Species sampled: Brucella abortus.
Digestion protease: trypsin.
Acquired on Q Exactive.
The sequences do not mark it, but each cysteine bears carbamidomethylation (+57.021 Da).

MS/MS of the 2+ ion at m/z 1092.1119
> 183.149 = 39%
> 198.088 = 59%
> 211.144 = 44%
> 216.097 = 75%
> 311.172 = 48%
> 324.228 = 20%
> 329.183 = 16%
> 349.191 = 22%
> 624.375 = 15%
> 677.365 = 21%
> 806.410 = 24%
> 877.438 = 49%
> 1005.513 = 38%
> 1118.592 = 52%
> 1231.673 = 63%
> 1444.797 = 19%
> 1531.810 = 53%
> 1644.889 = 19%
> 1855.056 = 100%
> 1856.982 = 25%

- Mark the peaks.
  y3 +AMK: 349.19
y7: 677.37
y8 +E: 806.41
y9 +A: 877.44
y10 +Q: 1005.51
y11 +L: 1118.59
y12 +L: 1231.67
y14 +NV: 1444.80
y15 +S: 1531.81
y16 +L: 1644.89
y18 +PI: 1855.06
b2 +NT: 216.10
b3 +I: 329.18
b2-H2O: 198.09
b3-H2O: 311.17
int IP-CO: 183.15
int IP: 211.14
int IPI: 324.23
int PILSNV: 624.38

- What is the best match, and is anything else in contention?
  {"NTIPILSNVLLQAEGASLAMK": 0.99}

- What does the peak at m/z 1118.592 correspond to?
  The peak at m/z 1118.592 is y11: the last 11 residues (LQAEGASLAMK), charge 1+.

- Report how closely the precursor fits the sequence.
  +2.8 ppm, based on a calculated m/z of 1092.1088.

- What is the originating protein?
  Beta sliding clamp (dnaN, Q57G09), residues 50 to 70.